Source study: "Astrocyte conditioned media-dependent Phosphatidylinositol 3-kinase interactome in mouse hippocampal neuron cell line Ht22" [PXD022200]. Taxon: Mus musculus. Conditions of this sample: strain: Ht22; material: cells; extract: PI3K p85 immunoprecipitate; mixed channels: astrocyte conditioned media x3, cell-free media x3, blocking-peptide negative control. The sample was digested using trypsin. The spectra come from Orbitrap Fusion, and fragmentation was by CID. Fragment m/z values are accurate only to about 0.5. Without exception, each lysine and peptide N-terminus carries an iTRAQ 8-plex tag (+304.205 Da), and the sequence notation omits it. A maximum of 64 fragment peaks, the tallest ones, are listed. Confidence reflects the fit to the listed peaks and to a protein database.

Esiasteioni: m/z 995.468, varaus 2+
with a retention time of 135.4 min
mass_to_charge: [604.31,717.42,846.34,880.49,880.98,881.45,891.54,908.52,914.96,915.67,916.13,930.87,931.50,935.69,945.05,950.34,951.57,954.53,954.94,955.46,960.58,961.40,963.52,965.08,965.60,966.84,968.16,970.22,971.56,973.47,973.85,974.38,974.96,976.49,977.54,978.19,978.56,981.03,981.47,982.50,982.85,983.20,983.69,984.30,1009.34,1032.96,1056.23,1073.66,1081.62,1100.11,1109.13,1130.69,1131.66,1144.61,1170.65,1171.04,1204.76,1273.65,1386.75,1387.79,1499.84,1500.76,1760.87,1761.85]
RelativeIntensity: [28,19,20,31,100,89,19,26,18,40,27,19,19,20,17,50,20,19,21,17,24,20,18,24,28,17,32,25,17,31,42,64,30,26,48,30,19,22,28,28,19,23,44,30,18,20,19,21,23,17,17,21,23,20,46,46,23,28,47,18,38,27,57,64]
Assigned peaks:
- 604.31: y5
- 717.42: y6 +I
- 846.34: y7 +E
- 981.47: b6
- 1144.61: b7 +Y
- 1273.65: b8 +E
- 1386.75: b9 +I
- 1499.84: b10 +L
- 1760.87: b12 +NM(+15.99)
- 963.52: b6-18
- 1387.79: b9 isotope
- 1500.76: b10 isotope
- 1761.85: b12 isotope
Peptide candidates:
1. DQQSAFYEILNM(+15.99)PN [60%]